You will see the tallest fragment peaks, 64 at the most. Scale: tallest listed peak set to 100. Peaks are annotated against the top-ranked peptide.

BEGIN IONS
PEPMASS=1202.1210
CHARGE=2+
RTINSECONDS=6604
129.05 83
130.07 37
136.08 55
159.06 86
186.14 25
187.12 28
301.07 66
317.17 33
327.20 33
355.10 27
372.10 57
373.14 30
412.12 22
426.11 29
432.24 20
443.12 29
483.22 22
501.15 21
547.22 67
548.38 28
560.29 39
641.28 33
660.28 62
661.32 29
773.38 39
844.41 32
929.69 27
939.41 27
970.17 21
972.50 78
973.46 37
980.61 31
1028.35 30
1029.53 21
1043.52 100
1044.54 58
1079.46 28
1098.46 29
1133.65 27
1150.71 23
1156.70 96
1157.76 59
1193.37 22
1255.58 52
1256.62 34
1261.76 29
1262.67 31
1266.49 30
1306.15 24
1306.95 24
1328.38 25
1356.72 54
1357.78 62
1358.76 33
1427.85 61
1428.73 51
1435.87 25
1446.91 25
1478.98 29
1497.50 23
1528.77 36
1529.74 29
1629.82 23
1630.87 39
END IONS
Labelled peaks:
  129.05 y1-H2O
  186.14 b2
  301.07 b3
  317.17 y3
  355.10 b4-NH3
  372.10 b4
  426.11 b5-NH3
  443.12 b5
  483.22 b6-NH3
  547.22 y5
  548.38 y5 13C
  660.28 y6
  661.32 y6 13C
  773.38 y7
  844.41 y8
  972.50 y9
  973.46 y9 13C
  980.61 y20++
  1028.35 b12-H2O
  1029.53 b12-H2O 13C
  1043.52 y10
  1044.54 y10 13C
  1156.70 y11
  1157.76 y11 13C
  1193.37 p-NH3++
  1255.58 y12
  1256.62 y12 13C
  1356.72 y13
  1427.85 y14
  1428.73 y14 13C
  1528.77 y15
  1529.74 y15 13C
  1629.82 y16
Match: ANDAAGDGTTTATVLAQAIITEGLK selected as M+1
P(correct): 0.80
Runners-up: ANDAAGDGTTTATVLAQ[+0.9840]AIITEGLK 0.10
A deamidated peptide is hard to tell from a heavier isotope of the unmodified one.
Neutral mass: 2402.227 Da (M+1 peak)

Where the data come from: The digestion used trypsin. MS2 spectra: HCD, acquired on Orbitrap Fusion. Expect fragment mass errors of up to 0.5 m/z.